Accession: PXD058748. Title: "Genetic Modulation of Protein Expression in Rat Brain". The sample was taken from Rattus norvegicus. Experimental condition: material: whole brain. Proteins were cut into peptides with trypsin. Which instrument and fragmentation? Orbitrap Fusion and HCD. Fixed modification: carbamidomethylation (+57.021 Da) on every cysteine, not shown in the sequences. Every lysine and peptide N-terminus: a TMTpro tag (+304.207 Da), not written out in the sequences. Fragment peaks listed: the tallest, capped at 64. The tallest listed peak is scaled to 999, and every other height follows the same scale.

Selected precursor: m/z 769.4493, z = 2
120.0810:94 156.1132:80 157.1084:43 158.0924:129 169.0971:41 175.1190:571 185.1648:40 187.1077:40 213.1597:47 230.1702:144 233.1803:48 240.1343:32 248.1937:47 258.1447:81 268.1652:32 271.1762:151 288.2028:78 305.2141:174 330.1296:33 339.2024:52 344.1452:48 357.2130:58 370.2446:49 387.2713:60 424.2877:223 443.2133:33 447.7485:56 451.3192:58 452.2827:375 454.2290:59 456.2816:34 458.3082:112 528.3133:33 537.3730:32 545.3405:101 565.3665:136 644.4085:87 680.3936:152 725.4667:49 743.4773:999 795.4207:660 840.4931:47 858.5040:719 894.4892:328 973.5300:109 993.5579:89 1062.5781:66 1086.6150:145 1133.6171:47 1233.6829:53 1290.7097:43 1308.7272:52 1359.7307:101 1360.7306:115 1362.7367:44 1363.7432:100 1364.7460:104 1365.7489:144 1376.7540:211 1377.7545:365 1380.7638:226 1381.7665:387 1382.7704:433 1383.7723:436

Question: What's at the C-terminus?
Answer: Residue: arginine (R).

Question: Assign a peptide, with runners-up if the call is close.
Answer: FIDDVVSAVLR
Estimated probability: 99%
Other possibilities: n/a

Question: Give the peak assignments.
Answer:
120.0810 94 imm(F)
156.1132 80 ?
157.1084 43 y1-H2O
158.0924 129 y1-NH3
169.0971 41 int VS-H2O
175.1190 571 y1
185.1648 40 int VL-CO
187.1077 40 int VS
213.1597 47 int VL
230.1702 144 ?
233.1803 48 ?
240.1343 32 int VSA-H2O
248.1937 47 ?
258.1447 81 int VSA
268.1652 32 ?
271.1762 151 y2-NH3
288.2028 78 y2
305.2141 174 cleaved tag
330.1296 33 int DDV
339.2024 52 ?
344.1452 48 int IDD
357.2130 58 int VVSA
370.2446 49 y3-NH3
387.2713 60 y3
424.2877 223 a1
443.2133 33 int IDDV
447.7485 56 ?
451.3192 58 ?
452.2827 375 b1
454.2290 59 ?
456.2816 34 ?
458.3082 112 y4
528.3133 33 y5-NH3
537.3730 32 a2
545.3405 101 y5
565.3665 136 b2
644.4085 87 y6
680.3936 152 b3
725.4667 49 y7-H2O
743.4773 999 y7
795.4207 660 b4
840.4931 47 y8-H2O
858.5040 719 y8
894.4892 328 b5
973.5300 109 y9
993.5579 89 b6
1062.5781 66 b7-H2O
1086.6150 145 y10
1133.6171 47 b8-H2O
1233.6829 53 ?
1290.7097 43 ?
1308.7272 52 ?
1359.7307 101 ?
1360.7306 115 ?
1362.7367 44 ?
1363.7432 100 ?
1364.7460 104 ?
1365.7489 144 ?
1376.7540 211 ?
1377.7545 365 ?
1380.7638 226 ?
1381.7665 387 ?
1382.7704 433 ?
1383.7723 436 ?

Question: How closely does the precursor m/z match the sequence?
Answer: We calculate m/z 769.4491, so the error is +0.3 ppm.

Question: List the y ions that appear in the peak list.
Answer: y1, y2, y3, y4, y5, y6, y7, y8, y9 and y10.